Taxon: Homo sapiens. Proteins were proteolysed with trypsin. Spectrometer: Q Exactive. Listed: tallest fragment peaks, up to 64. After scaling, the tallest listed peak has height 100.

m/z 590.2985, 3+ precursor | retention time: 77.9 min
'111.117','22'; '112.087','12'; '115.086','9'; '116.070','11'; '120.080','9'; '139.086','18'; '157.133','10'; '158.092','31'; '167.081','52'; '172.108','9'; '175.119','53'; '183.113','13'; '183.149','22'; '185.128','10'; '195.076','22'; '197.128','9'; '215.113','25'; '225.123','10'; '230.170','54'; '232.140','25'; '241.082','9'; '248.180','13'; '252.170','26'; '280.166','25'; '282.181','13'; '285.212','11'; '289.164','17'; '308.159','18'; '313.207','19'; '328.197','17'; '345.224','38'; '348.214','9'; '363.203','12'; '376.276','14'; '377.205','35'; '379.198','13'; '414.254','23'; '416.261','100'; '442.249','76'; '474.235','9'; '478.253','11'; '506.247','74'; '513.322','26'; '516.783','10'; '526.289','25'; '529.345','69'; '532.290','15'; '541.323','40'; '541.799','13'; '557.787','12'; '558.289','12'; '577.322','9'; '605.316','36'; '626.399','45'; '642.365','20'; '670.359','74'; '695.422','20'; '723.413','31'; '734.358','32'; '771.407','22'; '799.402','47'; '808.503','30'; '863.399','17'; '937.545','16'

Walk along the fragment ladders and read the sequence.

From precursor m/z 590.2985 and charge 3+, the neutral mass comes to 1767.874 Da.

The y ions, taken from the C-terminus, build up from water plus a proton (19.018):
y1 175.119: +156.101 = R
y2 232.140: +57.021 = G
y3 345.224: +113.084 = L/I
y4 416.261: +71.037 = A
y5 529.345: +113.084 = L/I
y6 626.399: +97.054 = P
Remainder from the last y ion to MH+: 1142.48 = an unresolved gap

b series, read from the N-terminus, starting from a proton (1.007):
b1 377.205: +376.198 = M(+15.99) with the terminal +229.16
b2 506.247: +129.042 = E
b3 605.316: +99.069 = V
b4 734.358: +129.042 = E
b5 863.399: +129.041 = E

Across the two ladders, b 863.399 to the complement of y 626.399: 280.09 = an unresolved gap

That gives [+229.1629]-M[+15.9949]EVEE(280.09 Da)PLALGR; these steps do not settle the rest. Read L as L or I.

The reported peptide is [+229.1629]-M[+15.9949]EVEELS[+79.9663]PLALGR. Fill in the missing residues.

- LS[+79.9663]: calculated 280.082, observed 280.09
Peptide mass: 1767.868 Da (calculated).

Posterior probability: 99%
Explained peaks: R-NH3 immonium = 112.087, int. LA-CO = 157.133, y1-NH3+ = 158.092, y1+ = 175.119, int. LA = 185.128, y2-NH3+ = 215.113, whole tag = 230.170, y2+ = 232.140, int. PLA = 282.181, y3-NH3+ = 328.197, y3+ = 345.224, y7-H3PO4++ = 348.214, b1+ = 377.205, y4+ = 416.261, b2-CH4SO+ = 442.249, a2+ = 478.253, b2+ = 506.247, y5+ = 529.345, a3+ = 577.322, b3+ = 605.316, y6+ = 626.399, b4-CH4SO+ = 670.359, y7-H3PO4+ = 695.422, b4+ = 734.358, b5-CH4SO+ = 799.402, y8-H3PO4+ = 808.503, b5+ = 863.399, y9-H3PO4+ = 937.545